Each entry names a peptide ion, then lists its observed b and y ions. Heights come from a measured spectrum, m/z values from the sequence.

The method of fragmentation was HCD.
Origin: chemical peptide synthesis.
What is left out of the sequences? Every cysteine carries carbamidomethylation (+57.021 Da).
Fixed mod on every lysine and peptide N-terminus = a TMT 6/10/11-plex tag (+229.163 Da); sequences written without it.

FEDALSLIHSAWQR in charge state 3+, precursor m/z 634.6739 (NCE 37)
175.12 = 23 "y1"
303.18 = 4 "y2"
377.24 = 5 "b1"
392.70 = 44 "y6++"
449.24 = 4 "y7++"
489.26 = 10 "y3"
506.28 = 8 "b2"
549.30 = 3 "y9++"
560.29 = 25 "y4"
621.31 = 48 "b3"
628.35 = 4 "b9++"
647.33 = 93 "y5"
671.86 = 3 "b10++"
692.35 = 71 "b4"
698.87 = 3 "y12++"
784.38 = 100 "y6"
805.43 = 39 "b5"
864.45 = 5 "b13++"
892.46 = 69 "b6"
897.47 = 31 "y7"
1005.55 = 35 "b7"
1010.55 = 7 "y8"
1097.59 = 11 "y9"
1118.63 = 14 "b8"

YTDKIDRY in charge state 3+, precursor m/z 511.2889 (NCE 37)
182.08 = 5 "y1"
338.18 = 46 "y2"
393.23 = 9 "b1"
453.21 = 4 "y3"
462.28 = 35 "y5++"
483.79 = 46 "b4++"
494.28 = 5 "b2"
519.79 = 4 "y6++"
540.33 = 20 "b5++"
566.29 = 4 "y4"
570.32 = 23 "y7++"
597.84 = 100 "b6++"
609.31 = 48 "b3"
1139.63 = 2 "y7"

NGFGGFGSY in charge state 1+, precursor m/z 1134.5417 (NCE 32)
182.08 = 3 "y1"
269.11 = 4 "y2"
344.21 = 80 "b1"
401.23 = 69 "b2"
548.30 = 95 "b3"
605.32 = 61 "b4"
662.35 = 100 "b5"
809.41 = 85 "b6"
866.44 = 66 "b7"
953.47 = 69 "b8"

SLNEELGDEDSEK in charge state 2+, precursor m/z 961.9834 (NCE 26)
317.20 = 16 "b1"
376.28 = 36 "y1"
430.29 = 20 "b2"
505.32 = 7 "y2"
544.33 = 14 "b3"
592.35 = 100 "y3"
673.37 = 26 "b4"
707.38 = 14 "y4"
802.41 = 37 "b5"
836.42 = 53 "y5"
915.50 = 32 "b6"
951.45 = 10 "y6"
972.52 = 8 "b7"
1008.47 = 40 "y7"
1087.55 = 51 "b8"
1121.55 = 28 "y8"
1216.59 = 10 "b9"
1250.59 = 17 "y9"
1331.62 = 66 "b10"
1379.64 = 9 "y10"
1493.68 = 14 "y11"
1547.69 = 15 "b12"
1606.76 = 7 "y12"

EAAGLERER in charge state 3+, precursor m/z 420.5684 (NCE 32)
175.12 = 49 "y1"
230.63 = 20 "y3++"
295.16 = 3 "y4++"
304.16 = 13 "y2"
351.70 = 2 "y5++"
359.21 = 17 "b1"
380.21 = 3 "y6++"
415.73 = 5 "y7++"
430.25 = 44 "b2"
451.25 = 31 "y8++"
460.26 = 3 "y3"
478.77 = 13 "b7++"
501.29 = 26 "b3"
543.29 = 22 "b8++"
558.31 = 100 "b4"
589.31 = 4 "y4"
671.39 = 19 "b5"
759.41 = 6 "y6"
800.44 = 10 "b6"
830.45 = 3 "y7"
901.48 = 7 "y8"

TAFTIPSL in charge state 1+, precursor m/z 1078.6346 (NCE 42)
219.13 = 4 "y2"
316.19 = 5 "y3"
331.22 = 63 "b1"
402.26 = 100 "b2"
549.32 = 100 "b3"
650.37 = 36 "b4"
677.39 = 1 "y6"
763.46 = 1 "b5"

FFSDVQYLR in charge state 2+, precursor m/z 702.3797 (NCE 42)
175.12 = 100 "y1"
288.20 = 13 "y2"
377.24 = 41 "b1"
451.27 = 9 "y3"
524.31 = 13 "b2"
579.32 = 6 "y4"
611.34 = 8 "b3"
678.39 = 59 "y5"
726.37 = 87 "b4"
793.42 = 4 "y6"
825.43 = 22 "b5"
880.45 = 6 "y7"
953.49 = 20 "b6"
1027.52 = 11 "y8"
1116.56 = 2 "b7"

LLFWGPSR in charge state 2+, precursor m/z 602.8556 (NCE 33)
175.12 = 49 "y1"
343.25 = 100 "b1"
359.20 = 13 "y3"
416.23 = 28 "y4"
456.34 = 77 "b2"
749.37 = 60 "y6"
789.49 = 51 "b4"
846.51 = 97 "b5"
862.46 = 85 "y7"
1030.59 = 24 "b7"

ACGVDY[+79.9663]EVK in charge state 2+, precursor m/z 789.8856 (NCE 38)
301.21 = 60 "b1"
376.28 = 100 "y1"
461.24 = 39 "b2"
475.34 = 43 "y2"
518.26 = 31 "b3"
604.39 = 16 "y3"
617.33 = 28 "b4"
639.79 = 2 "y8++"
732.35 = 91 "b5"
847.42 = 43 "y4"
962.44 = 19 "y5"
975.38 = 11 "b6"
1061.51 = 6 "y6"
1104.43 = 34 "b7"
1118.53 = 13 "y7"
1203.50 = 15 "b8"
1278.56 = 6 "y8"

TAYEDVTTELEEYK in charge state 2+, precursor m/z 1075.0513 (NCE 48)
331.22 = 100 "b1"
376.28 = 34 "y1"
402.26 = 82 "b2"
539.34 = 26 "y2"
565.32 = 35 "b3"
668.38 = 8 "y3"
694.36 = 25 "b4"
797.42 = 6 "y4"
809.39 = 100 "b5"
908.46 = 14 "b6"
910.51 = 2 "y5"
1009.50 = 5 "b7"
1110.55 = 2 "b8"

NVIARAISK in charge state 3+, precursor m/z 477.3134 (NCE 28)
288.70 = 6 "y3++"
344.21 = 10 "b1"
376.28 = 22 "y1"
392.26 = 79 "b5++"
402.27 = 5 "y5++"
427.77 = 15 "b6++"
437.79 = 4 "y6++"
443.28 = 24 "b2"
463.31 = 100 "y2"
484.32 = 10 "b7++"
494.33 = 8 "y7++"
527.83 = 8 "b8++"
543.86 = 20 "y8++"
556.37 = 30 "b3"
576.39 = 23 "y3"
627.40 = 9 "b4"
647.43 = 40 "y4"